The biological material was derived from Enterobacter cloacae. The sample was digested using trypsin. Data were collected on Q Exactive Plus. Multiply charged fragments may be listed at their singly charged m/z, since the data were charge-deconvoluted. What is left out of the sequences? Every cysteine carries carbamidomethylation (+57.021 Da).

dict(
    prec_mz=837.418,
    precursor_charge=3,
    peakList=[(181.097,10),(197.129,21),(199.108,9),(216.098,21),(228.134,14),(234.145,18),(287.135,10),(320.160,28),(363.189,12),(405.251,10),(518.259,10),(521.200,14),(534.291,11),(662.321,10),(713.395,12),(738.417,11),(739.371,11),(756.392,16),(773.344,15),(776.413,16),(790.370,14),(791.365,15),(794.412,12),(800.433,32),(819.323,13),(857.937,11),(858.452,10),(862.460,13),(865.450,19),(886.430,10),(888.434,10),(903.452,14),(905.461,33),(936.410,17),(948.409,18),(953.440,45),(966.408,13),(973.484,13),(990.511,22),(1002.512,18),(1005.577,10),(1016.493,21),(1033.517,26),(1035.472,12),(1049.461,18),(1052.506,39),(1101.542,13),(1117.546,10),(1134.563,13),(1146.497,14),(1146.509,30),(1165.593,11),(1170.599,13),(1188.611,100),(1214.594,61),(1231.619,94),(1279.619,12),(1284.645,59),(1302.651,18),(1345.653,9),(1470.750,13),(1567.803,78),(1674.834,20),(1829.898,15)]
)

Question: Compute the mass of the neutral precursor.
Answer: From (m/z − 1.00728) × 3 we get 2509.232 Da.

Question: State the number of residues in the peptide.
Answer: 21 residues in total.

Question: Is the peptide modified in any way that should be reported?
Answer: Yes, this peptide has carbamylation on K18.

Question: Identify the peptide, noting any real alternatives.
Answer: VGYINDQYVLNPTQEELK(carb)ESK - high

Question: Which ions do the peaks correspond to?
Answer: {"int. PT-18": 181.097, "int. PT": 199.108, "int. IN": 228.134, "y2": 234.145, "b3": 320.160, "y3": 363.189, "int. NDQY": 521.200, "y4": 534.291, "b6": 662.321, "b7-17": 773.344, "y6": 776.413, "b7": 790.370, "y7-17": 888.434, "y7": 905.461, "b8-17": 936.410, "b8": 953.440, "y16-18^2": 973.484, "y8-17": 1016.493, "y8": 1033.517, "b9-17": 1035.472, "b9": 1052.506, "y9-17": 1117.546, "y9": 1134.563, "b10": 1165.593, "y10-17": 1214.594, "y10": 1231.619, "b11": 1279.619, "y11": 1345.653}

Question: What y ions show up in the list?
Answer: y2, y3, y4, y6, y7, y8, y9, y10 and y11.